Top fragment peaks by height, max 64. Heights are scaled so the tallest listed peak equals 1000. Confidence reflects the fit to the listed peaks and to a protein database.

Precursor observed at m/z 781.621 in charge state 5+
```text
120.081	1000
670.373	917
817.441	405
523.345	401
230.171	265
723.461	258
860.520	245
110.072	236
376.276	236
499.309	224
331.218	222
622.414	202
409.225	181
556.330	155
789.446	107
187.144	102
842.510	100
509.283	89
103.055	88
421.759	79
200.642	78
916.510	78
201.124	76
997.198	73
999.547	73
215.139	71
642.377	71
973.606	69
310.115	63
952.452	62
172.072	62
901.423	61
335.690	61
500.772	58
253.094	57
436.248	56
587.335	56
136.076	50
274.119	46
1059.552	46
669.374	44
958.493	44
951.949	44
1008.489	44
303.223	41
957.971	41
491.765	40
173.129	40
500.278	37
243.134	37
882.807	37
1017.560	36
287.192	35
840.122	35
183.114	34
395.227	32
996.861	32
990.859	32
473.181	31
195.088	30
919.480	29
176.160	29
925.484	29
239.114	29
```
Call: [+229.1629]-TPAGNFVTLEEGK[+229.1629]GDLEEYGHDLLHTVFK[+229.1629]
ID confidence: 99%
Alternatives: none
Modifications: a TMT 6/10/11-plex tag on the N-terminus, a TMT 6/10/11-plex tag on K13 and a TMT 6/10/11-plex tag on K29; Chemical formula: C169[13C]12H278N39[15N]3O53; Observed mass: 3903.069 Da
Peak assignments:
```text
120.081	1000 "imm(F)"
670.373	917 "b5+"
817.441	405 "b6+"
523.345	401 "y2+"
230.171	265 "tag ion"
723.461	258 "y4+"
860.520	245 "y5+"
110.072	236 "imm(H)"
376.276	236 "y1+"
499.309	224 "b3+"
331.218	222 "b1+"
622.414	202 "y3+"
409.225	181 "?"
556.330	155 "b4+"
789.446	107 "a6+"
187.144	102 "TL-CO internal"
842.510	100 "y5-H2O+"
509.283	89 "?"
103.055	88 "?"
421.759	79 "y5-H2O++"
200.642	78 "?"
916.510	78 "b7+"
201.124	76 "VT internal"
997.198	73 "y22+++ isotope"
999.547	73 "b8-H2O+"
215.139	71 "TL internal"
642.377	71 "a5+"
973.606	69 "y6+"
310.115	63 "GHD internal"
952.452	62 "?"
172.072	62 "GN internal"
901.423	61 "?"
335.690	61 "?"
500.772	58 "?"
253.094	57 "HD internal"
436.248	56 "?"
587.335	56 "GK[+229.1629]GD internal"
136.076	50 "imm(Y)"
274.119	46 "?"
1059.552	46 "?"
669.374	44 "?"
958.493	44 "?"
951.949	44 "?"
1008.489	44 "?"
303.223	41 "a1+"
957.971	41 "?"
491.765	40 "?"
173.129	40 "VT-CO internal"
500.278	37 "?"
243.134	37 "LE internal"
882.807	37 "?"
1017.560	36 "b8+"
287.192	35 "?"
840.122	35 "?"
183.114	34 "VT-H2O internal"
395.227	32 "?"
996.861	32 "y22+++"
990.859	32 "?"
473.181	31 "YGHD internal"
195.088	30 "GH internal"
919.480	29 "?"
176.160	29 "?"
925.484	29 "y20+++"
239.114	29 "HT internal"
```

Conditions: The sample derives from Mus musculus. Sample conditions: strain: C57BL/6 background; material: tibialis anterior muscle; health: mixed: healthy and Duchenne muscular dystrophy models; time: 16 weeks of age; multiplexed genotypes: wild type, mdx, mdx52 (3 mice each); fraction: IEF fraction 65. Proteins were subjected to digestion with trypsin. MS instrument: Q Exactive | fragmentation: HCD.